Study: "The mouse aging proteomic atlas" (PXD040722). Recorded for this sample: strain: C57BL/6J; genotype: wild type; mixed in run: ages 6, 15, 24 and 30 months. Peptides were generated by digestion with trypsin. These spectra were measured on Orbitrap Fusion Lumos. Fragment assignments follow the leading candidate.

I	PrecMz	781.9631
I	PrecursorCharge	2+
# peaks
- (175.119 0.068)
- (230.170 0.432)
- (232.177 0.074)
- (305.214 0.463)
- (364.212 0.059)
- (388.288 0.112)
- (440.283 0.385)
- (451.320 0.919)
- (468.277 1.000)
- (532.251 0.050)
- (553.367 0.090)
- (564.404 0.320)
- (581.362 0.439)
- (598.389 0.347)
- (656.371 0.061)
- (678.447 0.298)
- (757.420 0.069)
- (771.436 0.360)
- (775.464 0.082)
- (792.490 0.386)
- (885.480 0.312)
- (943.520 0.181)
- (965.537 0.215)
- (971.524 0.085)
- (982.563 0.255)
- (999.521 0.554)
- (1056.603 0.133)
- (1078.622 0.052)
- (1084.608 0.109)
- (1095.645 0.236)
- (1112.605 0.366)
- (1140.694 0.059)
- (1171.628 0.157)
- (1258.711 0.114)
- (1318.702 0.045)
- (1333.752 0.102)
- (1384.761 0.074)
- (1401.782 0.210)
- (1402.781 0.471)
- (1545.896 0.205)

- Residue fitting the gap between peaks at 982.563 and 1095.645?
  Spacing 113.082 -> leucine or isoleucine (L/I), residue mass 113.084.

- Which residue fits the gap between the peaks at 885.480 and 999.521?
  A difference of 114.041 is observed; it matches asparagine (N), residue mass 114.043.

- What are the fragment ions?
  {"451.320": "y1 +K[TMTpro]", "564.404": "y2 +I", "678.447": "y3 +N", "792.490": "y4 +N", "982.563": "y5 +W[Trp->Kynurenin]", "1095.645": "y6 +L", "468.277": "b1 +[TMTpro]-Y", "581.362": "b2 +L", "771.436": "b3 +W[Trp->Kynurenin]", "885.480": "b4 +N", "999.521": "b5 +N", "1112.605": "b6 +I", "775.464": "y4-17", "965.537": "y5-17", "1078.622": "y6-17", "440.283": "a1", "553.367": "a2", "971.524": "a5", "1084.608": "a6", "532.251": "LW[Trp->Kynurenin]NN internal", "305.214": "intact tag"}

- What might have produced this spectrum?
  [TMTpro]-YLW[Trp->Kynurenin]NNIK[TMTpro] (confidence 90%)

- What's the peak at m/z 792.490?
  Assignment for m/z 792.490: y4, i.e. the last 4 residues (NNIK), charge 1+.